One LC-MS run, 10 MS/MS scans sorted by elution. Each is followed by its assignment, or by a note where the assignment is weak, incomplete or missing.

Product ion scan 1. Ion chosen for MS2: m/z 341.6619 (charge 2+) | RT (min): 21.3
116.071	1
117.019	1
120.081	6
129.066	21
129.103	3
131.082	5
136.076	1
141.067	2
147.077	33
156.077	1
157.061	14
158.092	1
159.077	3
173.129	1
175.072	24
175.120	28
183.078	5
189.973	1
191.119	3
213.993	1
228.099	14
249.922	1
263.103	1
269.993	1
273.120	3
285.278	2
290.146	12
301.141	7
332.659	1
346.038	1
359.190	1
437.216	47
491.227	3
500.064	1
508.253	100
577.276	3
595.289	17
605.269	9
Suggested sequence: SSAFDR
Confidence in the match: 99%
Molecular formula: C28H43N9O11 | Matched intensity: 83% | Order not fixed by the main ion series: none
Annotation:
116.071	1	?
117.019	1	?
120.081	6	immonium F
129.066	21	?
129.103	3	?
131.082	5	int(SA-CO)
136.076	1	?
141.067	2	int(SA-H2O)
147.077	33	a2
156.077	1	?
157.061	14	b2-H2O
158.092	1	y1-NH3
159.077	3	int(SA)
173.129	1	?
175.072	24	b2
175.120	28	y1
183.078	5	?
189.973	1	?
191.119	3	?
213.993	1	?
228.099	14	b3-H2O
249.922	1	?
263.103	1	int(FD)
269.993	1	?
273.120	3	y2-NH3
285.278	2	?
290.146	12	y2
301.141	7	?
332.659	1	prec-H2O++
346.038	1	?
359.190	1	?
437.216	47	y3
491.227	3	y4-NH3
500.064	1	?
508.253	100	y4
577.276	3	y5-H2O
595.289	17	y5
605.269	9	?

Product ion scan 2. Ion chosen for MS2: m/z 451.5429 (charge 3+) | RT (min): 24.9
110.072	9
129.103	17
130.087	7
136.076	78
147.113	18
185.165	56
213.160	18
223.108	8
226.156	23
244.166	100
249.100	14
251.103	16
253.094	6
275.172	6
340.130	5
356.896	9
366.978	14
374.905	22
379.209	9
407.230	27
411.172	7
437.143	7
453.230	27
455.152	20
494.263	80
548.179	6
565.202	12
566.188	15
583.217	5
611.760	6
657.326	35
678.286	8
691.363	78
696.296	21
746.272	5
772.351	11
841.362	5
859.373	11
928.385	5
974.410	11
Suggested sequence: IQHN(deam)SDYSYPK
Confidence in the match: 95%
Molecular formula: C60H85N15O21 | Matched intensity: 62% | From protein: Trafficking protein particle complex subunit 8 (TRAPPC8, Q9Y2L5) | Protein's organism: Homo sapiens | Order not fixed by the main ion series: I1-H3, N4-S5
Annotation:
110.072	9	immonium H
129.103	17	y1-H2O
130.087	7	y1-NH3
136.076	78	immonium Y
147.113	18	y1
185.165	56	?
213.160	18	?
223.108	8	int(YS-CO)
226.156	23	y2-H2O
244.166	100	y2
249.100	14	?
251.103	16	int(YS)
253.094	6	int(HN(deam))
275.172	6	?
340.130	5	?
356.896	9	?
366.978	14	?
374.905	22	?
379.209	9	b3
407.230	27	y3
411.172	7	?
437.143	7	?
453.230	27	?
455.152	20	int(HN(deam)SD)
494.263	80	y4
548.179	6	?
565.202	12	?
566.188	15	?
583.217	5	?
611.760	6	y10-NH3++
657.326	35	y5
678.286	8	b6-H2O
691.363	78	?
696.296	21	b6
746.272	5	?
772.351	11	y6
841.362	5	?
859.373	11	?
928.385	5	b8-H2O
974.410	11	y8

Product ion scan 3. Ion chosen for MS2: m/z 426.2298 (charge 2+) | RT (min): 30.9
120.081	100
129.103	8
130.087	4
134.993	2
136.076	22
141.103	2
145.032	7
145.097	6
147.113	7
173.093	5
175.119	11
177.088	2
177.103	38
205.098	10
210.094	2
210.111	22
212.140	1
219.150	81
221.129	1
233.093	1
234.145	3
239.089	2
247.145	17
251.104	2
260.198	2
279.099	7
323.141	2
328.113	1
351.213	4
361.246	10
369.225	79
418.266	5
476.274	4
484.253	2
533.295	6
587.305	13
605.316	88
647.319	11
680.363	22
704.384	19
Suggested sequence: FVQ(deam)DTLK
Confidence in the match: 99%
Molecular formula: C39H62N8O13 | Matched intensity: 56% | From protein: Trafficking protein particle complex subunit 3 (TRAPPC3, O43617) | Protein's organism: Homo sapiens | Order not fixed by the main ion series: none
Annotation:
120.081	100	immonium F
129.103	8	y1-H2O
130.087	4	y1-NH3
134.993	2	?
136.076	22	?
141.103	2	?
145.032	7	?
145.097	6	?
147.113	7	y1
173.093	5	?
175.119	11	?
177.088	2	?
177.103	38	?
205.098	10	?
210.094	2	?
210.111	22	?
212.140	1	?
219.150	81	a2
221.129	1	?
233.093	1	?
234.145	3	?
239.089	2	?
247.145	17	b2
251.104	2	?
260.198	2	y2
279.099	7	?
323.141	2	?
328.113	1	?
351.213	4	?
361.246	10	y3
369.225	79	?
418.266	5	?
476.274	4	y4
484.253	2	?
533.295	6	?
587.305	13	y5-H2O
605.316	88	y5
647.319	11	?
680.363	22	?
704.384	19	y6

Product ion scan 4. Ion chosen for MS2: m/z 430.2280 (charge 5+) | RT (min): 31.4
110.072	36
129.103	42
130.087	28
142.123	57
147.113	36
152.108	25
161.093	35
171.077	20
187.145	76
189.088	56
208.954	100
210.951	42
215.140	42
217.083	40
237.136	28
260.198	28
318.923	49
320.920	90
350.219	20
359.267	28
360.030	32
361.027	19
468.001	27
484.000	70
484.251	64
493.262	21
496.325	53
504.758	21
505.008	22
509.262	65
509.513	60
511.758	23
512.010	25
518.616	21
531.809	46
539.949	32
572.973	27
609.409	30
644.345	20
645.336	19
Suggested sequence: LTSEVHM(ox)RDPNNQLHVIK
Confidence in the match: 99%
Molecular formula: C91H151N29O29S | Matched intensity: 33% | From protein: Trafficking protein particle complex subunit 8 (TRAPPC8, Q9Y2L5) | Protein's organism: Homo sapiens | Order not fixed by the main ion series: L1-T2, S3-E4, H6-D9, P10-Q13
Annotation:
110.072	36	immonium H
129.103	42	y1-H2O
130.087	28	y1-NH3
142.123	57	?
147.113	36	y1
152.108	25	?
161.093	35	?
171.077	20	?
187.145	76	a2
189.088	56	?
208.954	100	?
210.951	42	?
215.140	42	b2
217.083	40	?
237.136	28	?
260.198	28	y2
318.923	49	?
320.920	90	?
350.219	20	int(LHV)
359.267	28	y3
360.030	32	?
361.027	19	?
468.001	27	?
484.000	70	?
484.251	64	?
493.262	21	?
496.325	53	y4
504.758	21	?
505.008	22	?
509.262	65	?
509.513	60	?
511.758	23	?
512.010	25	?
518.616	21	?
531.809	46	y9++
539.949	32	y13+++
572.973	27	y14+++
609.409	30	y5
644.345	20	?
645.336	19	?

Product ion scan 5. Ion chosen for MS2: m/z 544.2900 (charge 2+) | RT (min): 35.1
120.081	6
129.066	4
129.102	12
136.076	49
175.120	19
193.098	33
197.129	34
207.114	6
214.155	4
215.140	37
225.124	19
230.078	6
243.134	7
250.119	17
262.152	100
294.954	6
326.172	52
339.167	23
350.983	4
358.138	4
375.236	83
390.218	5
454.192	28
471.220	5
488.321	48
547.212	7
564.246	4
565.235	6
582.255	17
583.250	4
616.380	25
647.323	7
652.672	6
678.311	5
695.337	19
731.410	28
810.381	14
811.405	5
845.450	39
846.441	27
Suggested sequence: Q(deam)LNDQLISR
Confidence in the match: 98%
Molecular formula: C45H78N14O17 | Matched intensity: 62% | From protein: Trafficking protein particle complex subunit 8 (TRAPPC8, Q9Y2L5) | Protein's organism: Homo sapiens | Order not fixed by the main ion series: Q1-L2
Annotation:
120.081	6	?
129.066	4	?
129.102	12	?
136.076	49	?
175.120	19	y1
193.098	33	?
197.129	34	?
207.114	6	?
214.155	4	?
215.140	37	a2
225.124	19	b2-H2O
230.078	6	int(ND)
243.134	7	b2
250.119	17	?
262.152	100	y2
294.954	6	?
326.172	52	?
339.167	23	b3-H2O
350.983	4	?
358.138	4	int(NDQ)
375.236	83	y3
390.218	5	?
454.192	28	b4-H2O
471.220	5	int(LNDQ)
488.321	48	y4
547.212	7	?
564.246	4	?
565.235	6	?
582.255	17	b5-H2O
583.250	4	?
616.380	25	y5
647.323	7	?
652.672	6	?
678.311	5	?
695.337	19	b6-H2O
731.410	28	y6
810.381	14	?
811.405	5	?
845.450	39	y7
846.441	27	?

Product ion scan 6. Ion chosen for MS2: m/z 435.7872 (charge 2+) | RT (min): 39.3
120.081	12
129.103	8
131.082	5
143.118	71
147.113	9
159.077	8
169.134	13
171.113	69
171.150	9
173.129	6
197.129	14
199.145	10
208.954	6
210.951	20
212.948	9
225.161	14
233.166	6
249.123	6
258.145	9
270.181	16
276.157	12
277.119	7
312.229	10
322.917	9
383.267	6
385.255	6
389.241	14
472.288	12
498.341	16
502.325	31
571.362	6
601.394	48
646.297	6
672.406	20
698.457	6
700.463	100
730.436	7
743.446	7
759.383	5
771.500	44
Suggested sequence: VAVVLIQ(deam)K
Confidence in the match: 99%
Molecular formula: C41H75N9O11 | Matched intensity: 67% | From protein: Trafficking protein particle complex subunit 11 (TRAPPC11, Q7Z392) | Protein's organism: Homo sapiens | Order not fixed by the main ion series: none
Annotation:
120.081	12	?
129.103	8	y1-H2O
131.082	5	?
143.118	71	a2
147.113	9	y1
159.077	8	?
169.134	13	?
171.113	69	b2
171.150	9	int(VV-CO)
173.129	6	?
197.129	14	?
199.145	10	int(VV)
208.954	6	?
210.951	20	?
212.948	9	?
225.161	14	?
233.166	6	?
249.123	6	?
258.145	9	y2-H2O
270.181	16	b3
276.157	12	y2
277.119	7	?
312.229	10	int(VVL)
322.917	9	?
383.267	6	int(AVVL)
385.255	6	?
389.241	14	y3
472.288	12	?
498.341	16	?
502.325	31	y4
571.362	6	?
601.394	48	y5
646.297	6	?
672.406	20	?
698.457	6	?
700.463	100	y6
730.436	7	?
743.446	7	?
759.383	5	?
771.500	44	y7

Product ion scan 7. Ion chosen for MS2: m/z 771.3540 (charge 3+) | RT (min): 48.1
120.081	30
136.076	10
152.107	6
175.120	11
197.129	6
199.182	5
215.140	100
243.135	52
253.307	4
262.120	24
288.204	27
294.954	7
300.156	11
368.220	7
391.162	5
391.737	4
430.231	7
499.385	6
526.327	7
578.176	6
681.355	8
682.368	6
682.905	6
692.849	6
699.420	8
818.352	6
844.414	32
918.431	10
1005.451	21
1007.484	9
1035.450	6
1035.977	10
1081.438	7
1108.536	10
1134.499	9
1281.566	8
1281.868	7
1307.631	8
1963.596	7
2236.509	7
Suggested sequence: LEN(deam)AFYEHAQTYYYTEIR
Confidence in the match: 90%
Molecular formula: C107H146N24O34 | Matched intensity: 56% | From protein: Trafficking protein particle complex subunit 11 (TRAPPC11, Q7Z392) | Protein's organism: Homo sapiens | Order not fixed by the main ion series: L1-E2, N3-H8, A9-Q10, Y14-E16
Annotation:
120.081	30	immonium F
136.076	10	immonium Y
152.107	6	?
175.120	11	y1
197.129	6	?
199.182	5	?
215.140	100	a2
243.135	52	b2
253.307	4	?
262.120	24	?
288.204	27	y2
294.954	7	?
300.156	11	?
368.220	7	?
391.162	5	?
391.737	4	?
430.231	7	?
499.385	6	?
526.327	7	?
578.176	6	?
681.355	8	y5
682.368	6	?
682.905	6	?
692.849	6	?
699.420	8	?
818.352	6	?
844.414	32	y6
918.431	10	?
1005.451	21	?
1007.484	9	y7
1035.450	6	?
1035.977	10	?
1081.438	7	?
1108.536	10	y8
1134.499	9	?
1281.566	8	?
1281.868	7	?
1307.631	8	y10
1963.596	7	?
2236.509	7	?

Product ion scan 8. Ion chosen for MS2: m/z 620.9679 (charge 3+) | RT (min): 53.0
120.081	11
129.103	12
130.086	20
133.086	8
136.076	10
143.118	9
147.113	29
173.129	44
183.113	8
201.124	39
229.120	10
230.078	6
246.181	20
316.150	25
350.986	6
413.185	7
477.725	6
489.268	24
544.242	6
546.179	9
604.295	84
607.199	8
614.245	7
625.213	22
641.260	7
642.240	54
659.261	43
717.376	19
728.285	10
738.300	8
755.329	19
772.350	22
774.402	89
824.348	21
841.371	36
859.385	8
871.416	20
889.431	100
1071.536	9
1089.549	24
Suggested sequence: N(deam)SDNNLLSLDGLDNEVK
Confidence in the match: 55%
Alternatives: NSDN(deam)NLLSLDGLDNEVK (25%); NSDNN(deam)LLSLDGLDNEVK (20%)
From protein: Trafficking protein particle complex subunit 8 (TRAPPC8, Q9Y2L5) | Protein's organism: Homo sapiens
Annotation for the first candidate:
120.081	11	?
129.103	12	y1-H2O
130.086	20	y1-NH3
133.086	8	?
136.076	10	?
143.118	9	?
147.113	29	y1
173.129	44	int(LS-CO)
183.113	8	int(LS-H2O)
201.124	39	int(LS)
229.120	10	int(LD)
230.078	6	int(DN)
246.181	20	y2
316.150	25	int(SLD)
350.986	6	?
413.185	7	?
477.725	6	?
489.268	24	y4
544.242	6	?
546.179	9	b5
604.295	84	y5
607.199	8	?
614.245	7	?
625.213	22	?
641.260	7	b6-H2O
642.240	54	b6-NH3
659.261	43	b6
717.376	19	y6
728.285	10	?
738.300	8	?
755.329	19	b7-NH3
772.350	22	b7
774.402	89	y7
824.348	21	?
841.371	36	b8-H2O
859.385	8	b8
871.416	20	y8-H2O
889.431	100	y8
1071.536	9	y10-H2O
1089.549	24	y10

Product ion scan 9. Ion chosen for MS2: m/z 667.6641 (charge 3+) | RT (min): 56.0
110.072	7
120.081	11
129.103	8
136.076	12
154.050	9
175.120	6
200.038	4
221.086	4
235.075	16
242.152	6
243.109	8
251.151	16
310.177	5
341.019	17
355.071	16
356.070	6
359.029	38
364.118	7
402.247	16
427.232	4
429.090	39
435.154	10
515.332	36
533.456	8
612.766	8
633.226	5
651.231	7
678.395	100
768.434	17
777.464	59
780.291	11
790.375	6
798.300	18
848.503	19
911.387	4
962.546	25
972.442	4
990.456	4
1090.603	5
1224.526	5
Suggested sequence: SM(ox)EASEFLQNAVYINLR
Confidence in the match: 99%
Molecular formula: C87H137N23O29S | Matched intensity: 64% | From protein: Trafficking protein particle complex subunit 9 (TRAPPC9, Q96Q05) | Protein's organism: Homo sapiens | Order not fixed by the main ion series: S1-M2, S5-E6, N15-L16
Annotation:
110.072	7	?
120.081	11	immonium F
129.103	8	?
136.076	12	immonium Y
154.050	9	?
175.120	6	y1
200.038	4	?
221.086	4	?
235.075	16	b2
242.152	6	int(LQ)
243.109	8	int(QN)
251.151	16	?
310.177	5	?
341.019	17	?
355.071	16	?
356.070	6	?
359.029	38	?
364.118	7	b3
402.247	16	y3
427.232	4	int(LQNA)
429.090	39	?
435.154	10	b4
515.332	36	y4
533.456	8	?
612.766	8	?
633.226	5	b6-H2O
651.231	7	b6
678.395	100	y5
768.434	17	?
777.464	59	y6
780.291	11	b7-H2O
790.375	6	?
798.300	18	b7
848.503	19	y7
911.387	4	b8
962.546	25	y8
972.442	4	?
990.456	4	?
1090.603	5	y9
1224.526	5	b11

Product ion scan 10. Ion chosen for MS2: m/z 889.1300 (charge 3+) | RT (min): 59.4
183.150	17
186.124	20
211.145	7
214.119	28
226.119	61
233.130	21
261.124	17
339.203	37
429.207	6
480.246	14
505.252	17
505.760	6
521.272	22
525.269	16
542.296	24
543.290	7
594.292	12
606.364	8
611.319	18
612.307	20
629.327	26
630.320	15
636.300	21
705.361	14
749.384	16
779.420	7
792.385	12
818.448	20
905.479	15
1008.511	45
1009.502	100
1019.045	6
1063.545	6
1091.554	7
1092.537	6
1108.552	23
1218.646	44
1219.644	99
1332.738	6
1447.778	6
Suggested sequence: NVSQLSPDGPLPQLPLPYIN(deam)SSATR
Confidence in the match: 90%
Molecular formula: C118H189N31O39 | Matched intensity: 75% | From protein: Trafficking protein particle complex subunit 8 (TRAPPC8, Q9Y2L5) | Protein's organism: Homo sapiens | Order not fixed by the main ion series: N1-V2, S3-Q4, P7-L11, P12-Q13, P15-L16, P17-Y18, S21-R25
Annotation:
183.150	17	int(PL-CO)
186.124	20	a2
211.145	7	int(PL)
214.119	28	b2
226.119	61	int(PQ)
233.130	21	int(PY-CO)
261.124	17	int(PY)
339.203	37	int(LPQ)
429.207	6	b4
480.246	14	int(PDGPL)
505.252	17	y9++
505.760	6	?
521.272	22	y5
525.269	16	b5-NH3
542.296	24	b5
543.290	7	?
594.292	12	?
606.364	8	?
611.319	18	b6-H2O
612.307	20	b6-NH3
629.327	26	b6
630.320	15	?
636.300	21	y6
705.361	14	?
749.384	16	y7
779.420	7	y14++
792.385	12	?
818.448	20	?
905.479	15	?
1008.511	45	?
1009.502	100	y9
1019.045	6	y19++
1063.545	6	?
1091.554	7	b11-NH3
1092.537	6	?
1108.552	23	b11
1218.646	44	?
1219.644	99	y11
1332.738	6	y12
1447.778	6	?

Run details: Sample from Homo sapiens. Digestion enzyme: trypsin. Fragmentation used: HCD.